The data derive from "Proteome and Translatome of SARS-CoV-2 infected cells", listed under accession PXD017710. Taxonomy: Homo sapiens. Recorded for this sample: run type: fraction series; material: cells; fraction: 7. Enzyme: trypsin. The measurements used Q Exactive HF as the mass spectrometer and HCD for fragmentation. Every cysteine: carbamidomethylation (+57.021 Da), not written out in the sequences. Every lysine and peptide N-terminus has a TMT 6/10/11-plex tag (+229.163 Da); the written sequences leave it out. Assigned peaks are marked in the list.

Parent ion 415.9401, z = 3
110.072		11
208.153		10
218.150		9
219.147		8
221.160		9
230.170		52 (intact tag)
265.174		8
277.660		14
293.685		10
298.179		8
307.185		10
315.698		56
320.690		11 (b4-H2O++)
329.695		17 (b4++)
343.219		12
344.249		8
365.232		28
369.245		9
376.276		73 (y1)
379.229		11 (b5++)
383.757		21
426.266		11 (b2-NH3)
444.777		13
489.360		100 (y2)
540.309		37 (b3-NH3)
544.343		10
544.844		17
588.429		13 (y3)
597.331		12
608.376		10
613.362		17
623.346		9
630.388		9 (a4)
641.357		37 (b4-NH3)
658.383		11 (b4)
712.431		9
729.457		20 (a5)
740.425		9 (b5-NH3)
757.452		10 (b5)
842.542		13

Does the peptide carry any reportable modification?
No reportable modification.

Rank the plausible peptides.
RGNTVLK (confident, 98%)

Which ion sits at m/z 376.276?
The peak at m/z 376.276 is the ion y1, which here means the last residue (K), charge 1+.

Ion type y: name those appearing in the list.
y1, y2 and y3.